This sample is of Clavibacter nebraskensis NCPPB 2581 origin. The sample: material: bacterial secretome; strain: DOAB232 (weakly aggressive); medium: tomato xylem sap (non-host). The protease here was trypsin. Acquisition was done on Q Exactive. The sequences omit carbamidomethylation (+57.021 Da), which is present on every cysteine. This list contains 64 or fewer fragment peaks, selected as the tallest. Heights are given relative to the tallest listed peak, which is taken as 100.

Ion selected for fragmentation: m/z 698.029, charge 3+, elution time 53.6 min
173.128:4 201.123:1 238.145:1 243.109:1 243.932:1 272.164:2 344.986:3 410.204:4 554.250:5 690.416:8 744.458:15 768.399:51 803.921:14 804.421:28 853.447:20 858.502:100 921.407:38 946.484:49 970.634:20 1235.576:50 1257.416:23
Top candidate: SLADVAGGPMIAEPASTILTR with a sodium ion in place of a proton (+21.982 Da); the site is not settled (prob. 0.40) / another sequence or form (prob. 0.60)
Precursor neutral mass: 2091.065 Da
Ion assignments: 173.128 = a2, 201.123 = b2, 272.164 = b3, 690.416 = y6, 768.399 = b9, 803.921 = y16²⁺, 853.447 = y17²⁺, 858.502 = y8, 946.484 = y19²⁺